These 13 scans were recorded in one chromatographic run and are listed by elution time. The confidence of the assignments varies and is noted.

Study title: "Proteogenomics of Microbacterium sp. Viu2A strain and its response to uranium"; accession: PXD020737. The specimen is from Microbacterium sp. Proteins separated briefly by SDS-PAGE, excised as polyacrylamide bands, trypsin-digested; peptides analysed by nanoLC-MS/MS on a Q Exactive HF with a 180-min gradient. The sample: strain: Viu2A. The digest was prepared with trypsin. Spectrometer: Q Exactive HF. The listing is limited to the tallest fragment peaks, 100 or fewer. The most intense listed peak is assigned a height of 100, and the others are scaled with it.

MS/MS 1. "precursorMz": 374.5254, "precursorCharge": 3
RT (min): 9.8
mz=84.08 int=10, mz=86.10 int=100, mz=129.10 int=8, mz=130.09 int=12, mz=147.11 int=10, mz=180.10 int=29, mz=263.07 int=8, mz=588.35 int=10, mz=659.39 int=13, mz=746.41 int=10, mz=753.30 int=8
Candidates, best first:
1) IM[+15.9949]DSAGRVEK 90%
Peak identities:
84.08,imm K-17
86.10,imm L/I
129.10,y1-18
130.09,y1-17
147.11,y1
263.07,M[+15.9949]D internal
588.35,y5
659.39,y6
746.41,y7

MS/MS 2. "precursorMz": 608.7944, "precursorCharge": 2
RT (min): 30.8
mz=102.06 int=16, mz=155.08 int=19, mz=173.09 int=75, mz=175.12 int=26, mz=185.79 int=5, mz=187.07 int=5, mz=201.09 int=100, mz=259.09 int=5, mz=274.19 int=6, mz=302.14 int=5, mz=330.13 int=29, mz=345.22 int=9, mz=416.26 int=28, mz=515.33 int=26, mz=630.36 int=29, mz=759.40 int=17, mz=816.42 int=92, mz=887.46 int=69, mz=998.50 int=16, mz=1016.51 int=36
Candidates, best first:
1) AEEAGEDVAAVR 99%
Peak identities:
102.06,imm E
173.09,a2
175.12,y1
187.07,GE internal
201.09,b2
259.09,EE internal
274.19,y2
302.14,a3
330.13,b3
345.22,y3
416.26,y4
515.33,y5
630.36,y6
759.40,y7
816.42,y8
887.46,y9
998.50,y10-18
1016.51,y10

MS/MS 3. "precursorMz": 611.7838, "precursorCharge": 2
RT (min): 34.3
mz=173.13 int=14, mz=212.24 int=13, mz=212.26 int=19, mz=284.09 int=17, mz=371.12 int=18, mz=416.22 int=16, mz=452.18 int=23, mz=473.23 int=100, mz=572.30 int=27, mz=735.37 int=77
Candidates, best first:
1) EGDSVYVGPDGK 90%
Peak identities:
284.09,b3-18
371.12,b4-18
416.22,y4
473.23,y5
572.30,y6
735.37,y7

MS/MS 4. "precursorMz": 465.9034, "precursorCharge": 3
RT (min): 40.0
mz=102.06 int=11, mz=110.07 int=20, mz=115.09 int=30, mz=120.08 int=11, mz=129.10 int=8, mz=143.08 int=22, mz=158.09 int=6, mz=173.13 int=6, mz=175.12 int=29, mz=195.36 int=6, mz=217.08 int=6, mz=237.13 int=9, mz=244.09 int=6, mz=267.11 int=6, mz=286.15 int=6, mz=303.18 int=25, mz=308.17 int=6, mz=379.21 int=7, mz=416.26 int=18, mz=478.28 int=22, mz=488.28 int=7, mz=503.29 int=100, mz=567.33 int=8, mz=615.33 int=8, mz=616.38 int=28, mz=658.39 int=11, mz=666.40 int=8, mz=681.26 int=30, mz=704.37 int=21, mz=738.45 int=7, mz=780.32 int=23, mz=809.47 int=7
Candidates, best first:
1) EHNDANVISIGAR 99%
Peak identities:
102.06,a1
110.07,imm H
158.09,y1-17
175.12,y1
267.11,b2
286.15,y3-17
303.18,y3
416.26,y4
503.29,y5
616.38,y6
681.26,b6
780.32,b7

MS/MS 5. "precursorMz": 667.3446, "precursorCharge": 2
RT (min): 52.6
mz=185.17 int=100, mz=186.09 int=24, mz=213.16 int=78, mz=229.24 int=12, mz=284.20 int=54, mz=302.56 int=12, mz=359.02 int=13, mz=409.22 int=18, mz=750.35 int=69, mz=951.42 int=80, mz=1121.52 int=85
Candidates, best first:
1) VIAVSNPEDAYR 90%
Peak identities:
185.17,a2
213.16,b2
284.20,b3
409.22,y3
750.35,y6
951.42,y8
1121.52,y10

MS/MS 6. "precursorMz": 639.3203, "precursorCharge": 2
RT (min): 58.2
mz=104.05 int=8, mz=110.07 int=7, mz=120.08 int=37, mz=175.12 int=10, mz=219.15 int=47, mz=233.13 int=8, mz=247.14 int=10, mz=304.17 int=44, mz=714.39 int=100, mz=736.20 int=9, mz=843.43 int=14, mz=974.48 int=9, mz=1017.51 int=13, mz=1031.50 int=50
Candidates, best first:
1) VFGMEPAGNVTR 90%
Peak identities:
104.05,imm M
120.08,imm F
175.12,y1
219.15,a2
247.14,b2
304.17,b3
714.39,y7
843.43,y8
974.48,y9
1031.50,y10

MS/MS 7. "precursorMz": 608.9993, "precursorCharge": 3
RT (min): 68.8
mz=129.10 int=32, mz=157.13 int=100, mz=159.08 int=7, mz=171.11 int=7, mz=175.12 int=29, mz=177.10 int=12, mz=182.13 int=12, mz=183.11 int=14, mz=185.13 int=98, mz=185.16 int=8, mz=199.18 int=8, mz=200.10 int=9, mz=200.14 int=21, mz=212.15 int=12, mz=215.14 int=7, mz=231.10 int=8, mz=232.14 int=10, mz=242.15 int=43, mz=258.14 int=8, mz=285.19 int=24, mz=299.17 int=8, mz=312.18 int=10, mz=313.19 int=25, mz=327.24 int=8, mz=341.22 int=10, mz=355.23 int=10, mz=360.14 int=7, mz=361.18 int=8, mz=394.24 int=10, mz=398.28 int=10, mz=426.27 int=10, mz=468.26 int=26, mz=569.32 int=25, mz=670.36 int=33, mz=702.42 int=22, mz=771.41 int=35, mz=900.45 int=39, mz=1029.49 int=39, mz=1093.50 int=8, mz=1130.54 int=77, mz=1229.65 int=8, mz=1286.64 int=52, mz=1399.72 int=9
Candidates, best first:
1) LAAGLIGVTEETTTGVHR 99%
Peak identities:
157.13,a2
159.08,TG internal
171.11,GL internal
175.12,y1
185.13,b2
200.10,AAG internal
231.10,TE internal
242.15,AGL internal
258.14,GVT internal
285.19,a4
312.18,y2
313.19,b4
341.22,GLIG internal
355.23,AGLI internal
360.14,TEE internal
426.27,b5
468.26,y4
569.32,y5
670.36,y6
771.41,y7
900.45,y8
1029.49,y9
1130.54,y10
1286.64,y12
1399.72,y13

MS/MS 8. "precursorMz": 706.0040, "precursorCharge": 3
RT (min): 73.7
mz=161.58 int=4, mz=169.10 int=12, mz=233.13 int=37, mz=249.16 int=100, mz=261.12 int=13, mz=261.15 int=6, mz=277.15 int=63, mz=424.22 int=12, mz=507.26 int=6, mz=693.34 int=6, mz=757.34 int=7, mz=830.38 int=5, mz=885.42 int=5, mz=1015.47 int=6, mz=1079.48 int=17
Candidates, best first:
1) YLAPYTGSAIGQHWM[+15.9949]YGGK 90%
Peak identities:
169.10,AP internal
233.13,PY-28 internal
249.16,a2
261.12,PY internal
261.15,y3
277.15,b2
424.22,y4
507.26,y5-64
693.34,y6-64
757.34,y6
1079.48,y9

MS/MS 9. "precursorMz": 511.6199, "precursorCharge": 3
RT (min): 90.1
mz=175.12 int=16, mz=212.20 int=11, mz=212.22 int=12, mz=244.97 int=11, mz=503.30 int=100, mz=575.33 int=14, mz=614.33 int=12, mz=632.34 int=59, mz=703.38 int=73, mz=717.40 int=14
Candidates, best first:
1) LGLYQAALAEGSLAR 90%
Peak identities:
175.12,y1
503.30,y5
575.33,b5
614.33,y6-18
632.34,y6
703.38,y7
717.40,b7

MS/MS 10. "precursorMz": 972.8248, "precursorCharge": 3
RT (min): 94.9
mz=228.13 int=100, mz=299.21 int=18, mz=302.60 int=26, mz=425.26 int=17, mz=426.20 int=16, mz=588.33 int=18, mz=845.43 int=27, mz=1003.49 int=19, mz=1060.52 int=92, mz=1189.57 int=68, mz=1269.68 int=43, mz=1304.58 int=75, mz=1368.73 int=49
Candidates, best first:
1) AGVVSEVSADRVVVMLDEGGTQEYHLR 90%
Peak identities:
228.13,b3
425.26,y3
588.33,y4
845.43,y6
1003.49,y8
1060.52,y9
1189.57,y10
1269.68,b13
1304.58,y11

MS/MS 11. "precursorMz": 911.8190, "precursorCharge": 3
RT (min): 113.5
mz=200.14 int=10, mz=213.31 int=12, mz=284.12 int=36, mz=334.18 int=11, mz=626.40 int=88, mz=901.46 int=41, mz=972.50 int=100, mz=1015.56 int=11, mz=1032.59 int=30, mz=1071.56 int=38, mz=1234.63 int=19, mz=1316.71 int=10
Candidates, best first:
1) QVVEAIHALAPDAIAYVAC[+57.0215]DPVALAR 60%
Peak identities:
200.14,a2
284.12,APD internal
334.18,AYV internal
626.40,y6
901.46,y8
972.50,y9
1015.56,b10-17
1032.59,b10
1071.56,y10
1234.63,y11

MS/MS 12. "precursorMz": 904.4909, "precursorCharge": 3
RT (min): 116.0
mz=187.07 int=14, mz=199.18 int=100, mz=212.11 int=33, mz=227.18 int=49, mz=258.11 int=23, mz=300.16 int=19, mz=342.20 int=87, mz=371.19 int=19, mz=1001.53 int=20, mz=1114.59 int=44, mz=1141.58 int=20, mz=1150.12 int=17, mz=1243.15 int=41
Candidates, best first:
1) LLDAAGGIAWIGLYRPSPEEVASVAR 60%
Peak identities:
187.07,DA internal
199.18,a2
227.18,b2
258.11,DAA internal
342.20,b3
1114.59,y21^2
1141.58,y11
1150.12,y22^2
1243.15,y24^2

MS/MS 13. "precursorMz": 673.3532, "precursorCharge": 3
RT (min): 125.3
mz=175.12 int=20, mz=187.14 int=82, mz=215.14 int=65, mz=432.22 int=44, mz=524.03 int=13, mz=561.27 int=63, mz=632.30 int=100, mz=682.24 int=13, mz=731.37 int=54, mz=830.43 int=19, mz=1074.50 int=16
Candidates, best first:
1) TLYPVGVTIDEVVAEAADR 90%
Peak identities:
175.12,y1
187.14,a2
215.14,b2
432.22,y4
561.27,y5
632.30,y6
731.37,y7
830.43,y8
1074.50,y10